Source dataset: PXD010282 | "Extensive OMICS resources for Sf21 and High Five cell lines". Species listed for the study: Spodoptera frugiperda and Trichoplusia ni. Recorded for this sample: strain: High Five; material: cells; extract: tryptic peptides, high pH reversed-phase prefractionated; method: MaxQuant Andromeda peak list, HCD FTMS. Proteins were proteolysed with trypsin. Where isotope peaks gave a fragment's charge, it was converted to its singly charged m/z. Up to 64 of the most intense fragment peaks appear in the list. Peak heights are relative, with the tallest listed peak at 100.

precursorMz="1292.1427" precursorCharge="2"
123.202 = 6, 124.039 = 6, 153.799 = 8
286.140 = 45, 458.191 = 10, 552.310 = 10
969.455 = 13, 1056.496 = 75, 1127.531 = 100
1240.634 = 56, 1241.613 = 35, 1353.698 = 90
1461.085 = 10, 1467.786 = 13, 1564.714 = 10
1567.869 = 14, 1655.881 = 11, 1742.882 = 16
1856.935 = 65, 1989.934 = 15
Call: GLDVQDVDSSTILLASSSQDTYIR
Confidence: 90%
Modifications: none; Monoisotopic mass: 2582.2712 Da; Matched intensity: 76%; Protein match: Elongator complex protein 2 (LOC113504443, A0A7E5WQA6); Residues: 202-225; Taxon: Trichoplusia ni; Observed mass: 2582.271 Da
Ion assignments: {"y4": 552.31, "y8": 969.46, "y9": 1056.50, "y10": 1127.53, "y11": 1240.63, "y12": 1353.70, "y17": 1856.94, "b3": 286.14, "internal DVQD": 458.19}